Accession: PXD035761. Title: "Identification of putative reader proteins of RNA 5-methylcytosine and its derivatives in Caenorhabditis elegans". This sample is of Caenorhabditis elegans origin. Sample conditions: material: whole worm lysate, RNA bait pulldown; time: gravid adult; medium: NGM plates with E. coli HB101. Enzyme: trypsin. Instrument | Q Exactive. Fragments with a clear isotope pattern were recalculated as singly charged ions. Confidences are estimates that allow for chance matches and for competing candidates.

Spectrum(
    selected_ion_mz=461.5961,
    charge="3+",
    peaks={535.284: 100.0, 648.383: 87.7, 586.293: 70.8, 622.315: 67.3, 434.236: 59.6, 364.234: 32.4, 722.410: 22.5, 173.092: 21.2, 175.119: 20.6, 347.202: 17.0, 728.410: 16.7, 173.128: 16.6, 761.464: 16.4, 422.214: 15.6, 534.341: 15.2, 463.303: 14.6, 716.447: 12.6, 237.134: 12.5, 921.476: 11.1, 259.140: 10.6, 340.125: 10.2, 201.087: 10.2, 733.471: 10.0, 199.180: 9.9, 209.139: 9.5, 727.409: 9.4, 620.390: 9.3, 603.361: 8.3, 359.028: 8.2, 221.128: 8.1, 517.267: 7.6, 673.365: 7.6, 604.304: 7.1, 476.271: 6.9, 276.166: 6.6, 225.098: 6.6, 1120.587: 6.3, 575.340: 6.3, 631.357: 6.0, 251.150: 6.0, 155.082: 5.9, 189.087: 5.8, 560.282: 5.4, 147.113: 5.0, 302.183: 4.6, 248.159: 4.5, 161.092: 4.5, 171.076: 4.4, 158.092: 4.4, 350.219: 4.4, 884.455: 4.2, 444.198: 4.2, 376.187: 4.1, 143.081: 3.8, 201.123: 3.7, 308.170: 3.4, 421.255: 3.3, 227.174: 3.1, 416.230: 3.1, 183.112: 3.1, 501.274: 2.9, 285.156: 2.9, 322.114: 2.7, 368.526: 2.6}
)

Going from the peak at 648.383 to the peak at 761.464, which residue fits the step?
A residue mass of 113.084, that of leucine or isoleucine (L/I), matches the observed gap of 113.081.

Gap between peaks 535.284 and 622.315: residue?
A difference of 87.031 is observed; it matches serine (S), residue mass 87.032.

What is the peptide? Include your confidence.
{"ILHVANISTSATR": "confident"}

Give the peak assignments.
175.119  y1
276.166  y2
347.202  y3
434.236  y4
535.284  y5
622.315  y6
227.174  b2
364.234  b3
463.303  b4
534.341  b5
648.383  b6
761.464  b7
158.092  y1-NH3
259.140  y2-NH3
416.230  y4-H2O
604.304  y6-H2O
501.274  y10-H2O++
631.357  b6-NH3
199.180  a2
620.390  a6
733.471  a7
155.082  AT-H2O internal
161.092  ST-CO internal
171.076  ST-H2O internal
173.092  AT internal
173.128  IS-CO internal
183.112  IS-H2O internal
189.087  ST internal
201.123  IS internal
209.139  HV-CO internal
237.134  HV internal
251.150  LH internal
285.156  VAN internal
308.170  HVA internal
350.219  LHV internal
421.255  LHVA internal
422.214  HVAN internal

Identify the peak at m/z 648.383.
The ion b6 gives the peak at m/z 648.383; it corresponds to the first 6 residues (ILHVAN), charge 1+.